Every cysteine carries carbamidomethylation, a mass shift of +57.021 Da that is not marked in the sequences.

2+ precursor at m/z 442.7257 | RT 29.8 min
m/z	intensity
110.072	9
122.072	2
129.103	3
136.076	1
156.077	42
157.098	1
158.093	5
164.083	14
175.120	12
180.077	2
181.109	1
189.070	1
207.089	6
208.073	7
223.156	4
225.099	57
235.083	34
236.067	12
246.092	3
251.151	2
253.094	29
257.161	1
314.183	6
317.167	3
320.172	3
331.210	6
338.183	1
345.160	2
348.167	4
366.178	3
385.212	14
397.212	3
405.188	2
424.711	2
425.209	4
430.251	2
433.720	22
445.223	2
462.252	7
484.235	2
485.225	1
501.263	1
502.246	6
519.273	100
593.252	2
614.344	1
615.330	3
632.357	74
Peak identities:
110.072 → imm H
129.103 → internal-GV-CO
157.098 → internal-GV
158.093 → y1-NH3
175.120 → y1
189.070 → internal-GM
223.156 → internal-HI-CO
225.099 → a2
235.083 → b2-H2O
236.067 → b2-NH3
246.092 → internal-GMG
251.151 → internal-HI
253.094 → b2
257.161 → y2-NH3
314.183 → y3-NH3
331.210 → y3
338.183 → a3
345.160 → internal-GMGV
348.167 → b3-H2O
366.178 → b3
385.212 → y7++
405.188 → b4-H2O
433.720 → precursor-H2O++
445.223 → y4-NH3
462.252 → y4
502.246 → y5-NH3
519.273 → y5
593.252 → b6-H2O
615.330 → y6-NH3
632.357 → y6
Best candidate: N[Deamidated]HIGMGVR (high, 99%)
Modified residues: deamidation on N1
Theoretical neutral mass: 883.4334 Da
Precursor error: +3.9 ppm
Share of listed intensity explained: 81%
Cleavages seen: 6 of 7
From protein: Probable splicing factor YJU2B (YJU2B, P13994)
Protein positions: 61-68
Organism: Homo sapiens
Precursor neutral mass: 883.437 Da
Order taken from the database: G6-V7

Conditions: The analysed material came from Homo sapiens. The digest was prepared with trypsin. Precursor fragmentation: HCD.